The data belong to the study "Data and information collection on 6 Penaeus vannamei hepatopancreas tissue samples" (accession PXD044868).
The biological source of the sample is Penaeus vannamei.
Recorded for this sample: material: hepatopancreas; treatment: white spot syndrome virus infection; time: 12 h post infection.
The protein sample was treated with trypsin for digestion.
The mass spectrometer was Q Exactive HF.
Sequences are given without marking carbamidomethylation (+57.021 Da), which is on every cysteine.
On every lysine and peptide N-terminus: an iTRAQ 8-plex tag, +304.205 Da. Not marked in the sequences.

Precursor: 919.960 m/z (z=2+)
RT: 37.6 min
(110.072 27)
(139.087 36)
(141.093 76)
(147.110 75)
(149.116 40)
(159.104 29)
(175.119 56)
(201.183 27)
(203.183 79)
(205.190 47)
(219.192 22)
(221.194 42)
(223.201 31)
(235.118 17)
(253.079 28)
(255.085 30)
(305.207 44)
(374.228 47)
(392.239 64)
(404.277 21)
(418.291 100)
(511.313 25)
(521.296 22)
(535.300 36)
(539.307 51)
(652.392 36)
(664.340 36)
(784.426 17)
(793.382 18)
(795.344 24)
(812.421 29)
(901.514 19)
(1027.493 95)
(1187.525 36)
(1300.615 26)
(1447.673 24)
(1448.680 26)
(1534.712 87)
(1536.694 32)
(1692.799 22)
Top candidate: SFLCPHEEVFNR
Confidence in the match: 99%
PTMs: only the fixed ones; Elemental formula: C75[13C]7H123N22[15N]O23S; Theoretical neutral mass: 1837.9088 Da; Precursor neutral mass: 1837.905 Da; Termini: one end was not made by the enzyme; Residues whose order the peaks leave open: P5-H6, V9-N11
Peak assignments:
ion	m/z
y8+	1027.493
b1+	392.239
y1+	175.119
b2+	539.307
y9+	1187.525
y4+	535.300
y5+	664.340
b3+	652.392
b4+	812.421
imm H	110.072
y10+	1300.615
y11+ 13C	1448.680
a2+	511.313
y11+	1447.673
b2-H2O+	521.296
y6+	793.382
a4+	784.426